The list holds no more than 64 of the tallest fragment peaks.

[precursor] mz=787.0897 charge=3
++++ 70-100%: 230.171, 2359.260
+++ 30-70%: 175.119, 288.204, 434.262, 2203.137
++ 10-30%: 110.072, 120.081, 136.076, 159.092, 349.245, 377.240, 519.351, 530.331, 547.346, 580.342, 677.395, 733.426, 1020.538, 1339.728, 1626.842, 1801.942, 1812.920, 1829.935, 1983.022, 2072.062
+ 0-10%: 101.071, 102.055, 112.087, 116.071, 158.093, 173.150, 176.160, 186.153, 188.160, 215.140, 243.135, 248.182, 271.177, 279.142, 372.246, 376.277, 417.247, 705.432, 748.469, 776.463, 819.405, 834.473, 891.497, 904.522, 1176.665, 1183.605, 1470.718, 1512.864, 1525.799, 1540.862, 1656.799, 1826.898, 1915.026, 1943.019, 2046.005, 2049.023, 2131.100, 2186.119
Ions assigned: y1 at 175.12, y2 at 288.20, y3 at 417.25, y4 at 530.33, y6 at 819.41, y7 at 1176.67, y8 at 1339.73, y10 at 1525.80, y11 at 1626.84, y12 at 1812.92, y14 at 1983.02, b1 at 377.24, b2 at 434.26, b3 at 547.35, b4 at 733.43, b5 at 834.47, b6 at 891.50, b7 at 1020.54, b8 at 1183.61, b9 at 1540.86, b11 at 1829.94, b12 at 1943.02, b13 at 2072.06, y1-NH3 at 158.09, y2-NH3 at 271.18, a1 at 349.25, a3 at 519.35, a4 at 705.43, a9 at 1512.86, a11 at 1801.94, a12 at 1915.03, p at 2359.26, int. EI-CO at 215.14, int. EI at 243.14, imm E at 102.06, imm R-NH3 at 112.09, imm F at 120.08, imm Y at 136.08, imm W at 159.09, tag ion at 230.17
What it could be:
  [TMT6plex]-FGIWTGEYK[TMT6plex]C[Carbamidomethyl]EIELR | firm
PTMs: a TMT 6/10/11-plex tag on the N-terminus, a TMT 6/10/11-plex tag on K9 and carbamidomethylation on C10
Precursor mass error: +1.1 ppm
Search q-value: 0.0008
Source protein: Zinc finger CCHC domain-containing protein 3 (ZCCHC3, Q9NUD5)
Taxon: Homo sapiens
Measured neutral mass: 2358.247 Da
Residues whose order the peaks leave open: C10-E11

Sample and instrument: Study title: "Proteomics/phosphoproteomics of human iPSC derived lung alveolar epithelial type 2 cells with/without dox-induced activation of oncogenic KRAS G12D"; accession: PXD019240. Biological source: Homo sapiens. Conditions of this sample: strain: iPSC line with NKX2-1 GFP and SFTPC tdTomato reporters; material: iPSC-derived alveolar epithelial type 2 cells; genotype: doxycycline-inducible KRAS G12D in AAVS1; extract: whole proteome; tmt mix: doxycycline vs vehicle. Cleavage enzyme: trypsin. Acquisition was done on Q Exactive HF-X. Where isotope peaks gave a fragment's charge, it was converted to its singly charged m/z.